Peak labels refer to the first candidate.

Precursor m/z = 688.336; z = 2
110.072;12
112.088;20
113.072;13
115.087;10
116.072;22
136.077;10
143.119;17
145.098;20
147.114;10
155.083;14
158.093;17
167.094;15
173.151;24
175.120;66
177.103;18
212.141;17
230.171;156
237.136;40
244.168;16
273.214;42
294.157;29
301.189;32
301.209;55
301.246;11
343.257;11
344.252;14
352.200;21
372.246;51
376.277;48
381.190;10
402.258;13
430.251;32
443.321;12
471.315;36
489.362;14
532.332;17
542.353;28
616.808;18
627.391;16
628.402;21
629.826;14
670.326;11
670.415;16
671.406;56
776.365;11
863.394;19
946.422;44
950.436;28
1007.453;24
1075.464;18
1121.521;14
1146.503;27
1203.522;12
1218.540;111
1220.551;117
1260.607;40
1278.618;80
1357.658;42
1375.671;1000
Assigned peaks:
- y1 +P, 116.072
- y10, 946.422
- y11 +E, 1075.464
- b1 +[TMT6plex]-A, 301.209
- b2 +E, 430.251
- b6, 776.365
- b7 +S, 863.394
- b8 +S, 950.436
- b9 +G, 1007.453
- b11 +PR, 1260.607
- y3-NH3, 352.200
- y7-NH3, 670.326
- a1, 273.214
- a2, 402.258
- p, 1375.671
- Imm-R-NH3, 112.088
- tag ion, 230.171
Sequence: [TMT6plex]-AEGSDSSSGPRP
Conf.: probable
Mods: a TMT 6/10/11-plex tag on the N-terminus
Elemental formula: C52[13C]4H91N16[15N]O23
Calculated mass: 1374.6578 Da
Bonds covered: 7 of 11
From protein: Hypothetical periplasmic protein (H16_A3239, Q0K6Q7)
Organism: Cupriavidus necator
Neutral mass: 1374.657 Da

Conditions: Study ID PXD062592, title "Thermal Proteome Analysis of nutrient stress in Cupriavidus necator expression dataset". The origin of the sample is Cupriavidus necator H16. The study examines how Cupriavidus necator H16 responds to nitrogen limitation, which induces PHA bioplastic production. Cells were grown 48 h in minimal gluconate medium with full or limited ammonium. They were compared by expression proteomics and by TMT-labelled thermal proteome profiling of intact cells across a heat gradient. The sample: strain: H16; material: cells. Protease for the digest: trypsin. Note that the instrument was Q Exactive. Charge deconvolution was applied to those fragments whose charge was readable.